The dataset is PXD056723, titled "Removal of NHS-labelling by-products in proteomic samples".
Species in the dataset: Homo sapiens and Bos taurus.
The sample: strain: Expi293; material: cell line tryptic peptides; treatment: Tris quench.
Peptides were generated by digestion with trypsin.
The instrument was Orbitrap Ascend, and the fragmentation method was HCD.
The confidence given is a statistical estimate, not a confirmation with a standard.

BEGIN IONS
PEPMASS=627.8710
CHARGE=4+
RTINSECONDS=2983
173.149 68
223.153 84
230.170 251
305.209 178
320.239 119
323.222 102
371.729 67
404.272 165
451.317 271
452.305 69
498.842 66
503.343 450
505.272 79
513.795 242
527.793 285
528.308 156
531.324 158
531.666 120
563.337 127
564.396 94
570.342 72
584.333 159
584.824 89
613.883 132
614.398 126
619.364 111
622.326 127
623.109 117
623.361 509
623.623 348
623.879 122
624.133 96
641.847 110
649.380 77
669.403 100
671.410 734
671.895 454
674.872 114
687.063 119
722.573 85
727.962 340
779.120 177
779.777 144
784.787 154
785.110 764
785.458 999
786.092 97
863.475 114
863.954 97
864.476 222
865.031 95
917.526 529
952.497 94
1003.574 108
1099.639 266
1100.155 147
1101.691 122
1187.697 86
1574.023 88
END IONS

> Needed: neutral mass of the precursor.
With 1.00728 as the proton mass, (m/z − 1.00728) × 4 = 2507.455 Da.

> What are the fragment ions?
y1 +K(tmtpro) 451.317, y2 +L 564.396, y6^2+ 671.410, y7^2+ +I 727.962, y8^3+ +H 531.324, y12^2+ 1003.574, b2 +(tmtpro)-VV 503.343, b6 917.526, b7^2+ +H 527.793, b8^2+ +I 584.333, b9^2+ +D 641.847, prec-H2O^4+ 623.361, prec-NH3^4+ 623.623, prec-NH3^4+ 13C 623.879, prec-NH3^4+ 13C2 624.133

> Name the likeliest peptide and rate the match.
1. (tmtpro)-VVPTTDHIDTEK(tmtpro)LK(tmtpro) - confident, 99%